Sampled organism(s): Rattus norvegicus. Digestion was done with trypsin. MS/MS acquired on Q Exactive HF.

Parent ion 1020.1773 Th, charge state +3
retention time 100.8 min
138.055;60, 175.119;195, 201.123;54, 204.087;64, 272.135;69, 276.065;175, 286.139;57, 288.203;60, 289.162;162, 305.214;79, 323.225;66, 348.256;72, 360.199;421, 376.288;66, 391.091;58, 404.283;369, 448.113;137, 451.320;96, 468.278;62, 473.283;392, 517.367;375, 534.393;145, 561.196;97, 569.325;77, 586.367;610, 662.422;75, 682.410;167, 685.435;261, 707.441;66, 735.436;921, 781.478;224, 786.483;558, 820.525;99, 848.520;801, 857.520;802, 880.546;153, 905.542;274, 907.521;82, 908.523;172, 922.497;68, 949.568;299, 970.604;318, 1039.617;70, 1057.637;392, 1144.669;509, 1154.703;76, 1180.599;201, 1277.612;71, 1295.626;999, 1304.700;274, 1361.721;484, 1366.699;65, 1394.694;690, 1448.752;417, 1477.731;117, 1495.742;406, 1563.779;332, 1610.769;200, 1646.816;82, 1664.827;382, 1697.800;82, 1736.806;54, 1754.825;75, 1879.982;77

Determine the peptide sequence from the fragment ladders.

The precursor has m/z 1020.1773 and charge 3+, which gives a neutral mass of 3057.510 Da.

y ladder from the C-terminus, baseline water + proton = 19.018:
y1 175.119: +156.101 = R
y2 289.162: +114.043 = N
y3 360.199: +71.037 = A
y4 473.283: +113.084 = L/I
y5 586.367: +113.084 = L/I
y6 685.435: +99.068 = V
y7 786.483: +101.048 = T
y8 857.520: +71.037 = A
y9 970.604: +113.084 = L/I
y10 1057.637: +87.033 = S
y11 1144.669: +87.032 = S
y12 1304.700: +160.031 = C(+57.02)
y13 1361.721: +57.021 = G
y14 1448.752: +87.031 = S
y15 1563.779: +115.027 = D
y16 1664.827: +101.048 = T
MH+ - last y ion: 1393.69 = a stretch that the mass alone does not identify

The b series goes from the N-terminus, and its starting value is a proton (1.007):
b1 404.283: +403.276 = V with the terminal +304.21
b2 517.367: +113.084 = L/I
b? 735.436: +218.069 = possibly A + M(+15.99), or M + S (order not shown)
b? 848.520: +113.084 = L/I
b? 905.542: +57.022 = G
b? 1180.599: +275.057 = possibly C(+57.02) + D (order not shown)
b? 1295.626: +115.027 = D
b? 1394.694: +99.068 = V
b? 1495.742: +101.048 = T
b? 1610.769: +115.027 = D
b? 1697.800: +87.031 = S
b? 1754.825: +57.025 = G

The steps fix (tmtpro)-VL(218.069 Da)LG(275.057 Da)DVTDSGC(cam)SSLATVLLANR, where a mass stands for residues that they leave open. Each L may be isoleucine.

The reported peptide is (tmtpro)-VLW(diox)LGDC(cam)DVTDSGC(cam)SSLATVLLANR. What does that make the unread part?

- W(diox): calculated 218.069, observed 218.069
- DC(cam): calculated 275.058, observed 275.057
Peptide mass: 3057.507 Da (calculated).

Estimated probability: 90%
Ion assignments:
* 175.119 = y1
* 201.123 = int. VT
* 272.135 = y2-NH3
* 276.065 = int. DC(cam)
* 286.139 = int. LGD
* 289.162 = y2
* 305.214 = whole tag
* 360.199 = y3
* 376.288 = a1
* 391.091 = int. DC(cam)D
* 404.283 = b1
* 448.113 = int. GDC(cam)D
* 473.283 = y4
* 517.367 = b2
* 586.367 = y5
* 685.435 = y6
* 707.441 = a3
* 735.436 = b3
* 786.483 = y7
* 820.525 = a4
* 848.520 = b4
* 857.520 = y8
* 905.542 = b5
* 970.604 = y9
* 1039.617 = y10-H2O
* 1057.637 = y10
* 1144.669 = y11
* 1180.599 = b7
* 1277.612 = b8-H2O
* 1295.626 = b8
* 1304.700 = y12
* 1361.721 = y13
* 1366.699 = a9
* 1394.694 = b9
* 1448.752 = y14
* 1477.731 = b10-H2O
* 1495.742 = b10
* 1563.779 = y15
* 1610.769 = b11
* 1646.816 = y16-H2O
* 1664.827 = y16
* 1697.800 = b12
* 1736.806 = b13-H2O
* 1754.825 = b13